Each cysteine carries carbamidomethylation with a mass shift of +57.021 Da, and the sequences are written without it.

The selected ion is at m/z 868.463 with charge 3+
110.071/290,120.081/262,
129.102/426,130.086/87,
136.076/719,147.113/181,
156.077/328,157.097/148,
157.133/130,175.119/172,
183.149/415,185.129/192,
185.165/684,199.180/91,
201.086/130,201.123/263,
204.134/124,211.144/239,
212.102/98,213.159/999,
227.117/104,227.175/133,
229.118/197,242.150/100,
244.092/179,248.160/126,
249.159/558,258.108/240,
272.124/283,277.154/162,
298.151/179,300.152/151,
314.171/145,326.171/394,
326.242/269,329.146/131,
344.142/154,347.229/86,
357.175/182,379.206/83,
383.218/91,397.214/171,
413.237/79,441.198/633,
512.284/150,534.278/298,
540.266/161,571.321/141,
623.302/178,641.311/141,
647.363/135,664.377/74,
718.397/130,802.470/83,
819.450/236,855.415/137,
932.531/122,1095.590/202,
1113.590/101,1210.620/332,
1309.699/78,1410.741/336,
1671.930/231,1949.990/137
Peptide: VLLAEGAPIDDVTVDYLTALHVAAH
Assignment confidence: confident, 99%
Other contenders: none found
Modified residues: none; Formula: C118H187N29O37; Theoretical neutral mass: 2602.3643 Da; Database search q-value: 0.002; Observed mass: 2602.367 Da
Marked peaks:
110.071: H immonium
136.076: Y immonium
156.077: y1
157.133: LA-CO internal
183.149: PI-CO internal
185.129: LA internal
185.165: a2
199.180: LL-CO internal
201.086: AE internal
201.123: VT internal
211.144: PI internal
213.159: b2
227.117: y2
227.175: LL internal
229.118: ID internal
242.150: VAA internal
249.159: YL-CO internal
258.108: AEG internal
277.154: YL internal
298.151: y3
314.171: LAE internal
326.171: PID internal
326.242: b3
329.146: AEGA internal
344.142: IDD internal
379.206: y4-H2O
397.214: y4
441.198: PIDD internal
534.278: y5
540.266: PIDDV internal
641.311: PIDDVT internal
647.363: y6
718.397: y7
819.450: y8
932.531: y9
1095.590: y10
1210.620: y11
1309.699: y12
1410.741: y13
1949.990: y18

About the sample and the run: Organisms in this study: Spodoptera frugiperda and Trichoplusia ni. Recorded for this sample: strain: Sf21; material: cells; extract: tryptic peptides, high pH reversed-phase prefractionated; method: MaxQuant Andromeda peak list, HCD FTMS. Proteins were digested with trypsin. Charge deconvolution was applied to those fragments whose charge was readable.